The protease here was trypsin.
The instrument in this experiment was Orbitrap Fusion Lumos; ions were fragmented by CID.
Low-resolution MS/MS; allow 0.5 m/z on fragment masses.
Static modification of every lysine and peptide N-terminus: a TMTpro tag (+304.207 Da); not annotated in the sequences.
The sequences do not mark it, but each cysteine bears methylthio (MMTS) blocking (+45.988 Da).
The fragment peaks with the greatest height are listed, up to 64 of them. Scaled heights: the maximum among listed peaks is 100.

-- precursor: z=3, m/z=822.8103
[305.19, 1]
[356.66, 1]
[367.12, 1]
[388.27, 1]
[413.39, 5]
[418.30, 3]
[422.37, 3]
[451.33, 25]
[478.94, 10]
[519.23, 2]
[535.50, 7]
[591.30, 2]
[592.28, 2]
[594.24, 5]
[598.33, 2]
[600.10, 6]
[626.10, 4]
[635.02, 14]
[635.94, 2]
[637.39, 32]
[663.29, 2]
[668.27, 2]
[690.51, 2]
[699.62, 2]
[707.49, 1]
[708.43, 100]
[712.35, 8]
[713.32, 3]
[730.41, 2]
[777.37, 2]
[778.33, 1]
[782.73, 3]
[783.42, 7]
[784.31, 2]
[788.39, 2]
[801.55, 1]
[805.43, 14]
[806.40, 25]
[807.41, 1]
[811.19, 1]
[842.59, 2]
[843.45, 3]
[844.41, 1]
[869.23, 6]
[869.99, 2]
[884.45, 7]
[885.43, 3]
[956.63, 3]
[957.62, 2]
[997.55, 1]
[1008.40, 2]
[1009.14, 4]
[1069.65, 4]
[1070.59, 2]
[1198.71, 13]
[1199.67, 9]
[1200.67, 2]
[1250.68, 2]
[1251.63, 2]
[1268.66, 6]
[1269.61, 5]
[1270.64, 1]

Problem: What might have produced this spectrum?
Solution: LPGASLLLEPSSLTANM[+15.9949]K (prob. 0.99)

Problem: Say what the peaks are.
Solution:
- 418.30: b1
- 451.33: y1
- 478.94: b7^2
- 598.33: y2
- 635.02: y9^2
- 712.35: y3
- 713.32: y3+i
- 783.42: y4
- 784.31: y4+i
- 843.45: b6
- 844.41: b6+i
- 884.45: y5
- 885.43: y5+i
- 956.63: b7
- 957.62: b7+i
- 1069.65: b8
- 1070.59: b8+i
- 1198.71: b9
- 1199.67: b9+i
- 1251.63: y9-17
- 1268.66: y9
- 1269.61: y9+i

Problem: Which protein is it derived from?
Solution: ALK tyrosine kinase receptor (ALK, Q9UM73), residues 1550 to 1567.

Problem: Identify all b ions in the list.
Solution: b1, b6, b7, b8 and b9.

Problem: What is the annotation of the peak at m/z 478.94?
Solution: Ion: b7^2. m/z: 478.94. Corresponds to the first 7 residues (LPGASLL), charge 2+.

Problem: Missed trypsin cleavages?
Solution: None were missed.